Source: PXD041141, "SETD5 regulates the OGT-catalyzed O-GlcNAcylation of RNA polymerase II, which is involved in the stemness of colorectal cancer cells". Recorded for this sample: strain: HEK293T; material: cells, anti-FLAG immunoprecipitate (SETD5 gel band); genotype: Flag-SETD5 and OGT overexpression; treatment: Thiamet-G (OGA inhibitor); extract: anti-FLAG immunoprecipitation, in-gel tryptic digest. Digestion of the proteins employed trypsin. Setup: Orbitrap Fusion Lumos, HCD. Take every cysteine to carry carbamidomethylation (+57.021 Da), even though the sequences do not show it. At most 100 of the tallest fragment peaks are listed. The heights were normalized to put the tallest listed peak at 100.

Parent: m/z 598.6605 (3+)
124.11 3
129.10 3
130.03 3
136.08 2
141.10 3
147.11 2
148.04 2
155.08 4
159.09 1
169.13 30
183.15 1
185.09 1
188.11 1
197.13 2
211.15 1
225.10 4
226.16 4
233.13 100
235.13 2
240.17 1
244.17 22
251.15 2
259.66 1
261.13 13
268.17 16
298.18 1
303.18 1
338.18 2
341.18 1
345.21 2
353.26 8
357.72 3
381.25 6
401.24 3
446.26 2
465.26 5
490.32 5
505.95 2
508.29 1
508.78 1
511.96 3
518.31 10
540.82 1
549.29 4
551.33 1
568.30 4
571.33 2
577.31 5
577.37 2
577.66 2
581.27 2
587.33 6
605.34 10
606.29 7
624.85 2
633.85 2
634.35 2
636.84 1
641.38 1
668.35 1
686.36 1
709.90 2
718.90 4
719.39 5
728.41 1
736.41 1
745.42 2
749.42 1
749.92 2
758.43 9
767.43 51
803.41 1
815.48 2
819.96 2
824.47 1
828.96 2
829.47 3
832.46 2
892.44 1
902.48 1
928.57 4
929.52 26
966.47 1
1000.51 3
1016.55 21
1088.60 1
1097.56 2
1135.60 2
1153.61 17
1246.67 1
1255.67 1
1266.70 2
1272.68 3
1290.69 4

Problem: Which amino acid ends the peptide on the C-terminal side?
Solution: The residue is lysine (K).

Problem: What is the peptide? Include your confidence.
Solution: M[Oxidation]LPGLIHSPLICTTPK, 0.99

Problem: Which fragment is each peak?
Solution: 129.10 is y1-H2O | 147.11 is y1 | 155.08 is int. PG | 183.15 is int. LP-CO | 185.09 is int. SP | 197.13 is b2-CH4SO | 211.15 is int. LP | 225.10 is int. HS | 226.16 is y2-H2O | 233.13 is a2 | 244.17 is y2 | 251.15 is int. IH | 261.13 is b2 | 268.17 is int. LPG | 298.18 is int. SPL | 338.18 is int. IHS | 345.21 is y3 | 381.25 is int. LPGL | 446.26 is y4 | 465.26 is y8^2+ | 508.78 is y9^2+ | 511.96 is y14^3+ | 518.31 is int. PGLIH | 568.30 is y10-H2O^2+ | 577.31 is y10^2+ | 577.37 is b6-CH4SO | 605.34 is int. PGLIHS | 606.29 is y5 | 624.85 is y11-H2O^2+ | 633.85 is y11^2+ | 634.35 is y11^2+ isotope | 641.38 is b6 | 686.36 is int. PLICTT | 709.90 is y13-H2O^2+ | 718.90 is y13^2+ | 758.43 is y14-H2O^2+ | 767.43 is y14^2+ | 832.46 is y7 | 929.52 is y8 | 1016.55 is y9 | 1135.60 is y10-H2O | 1153.61 is y10 | 1266.70 is y11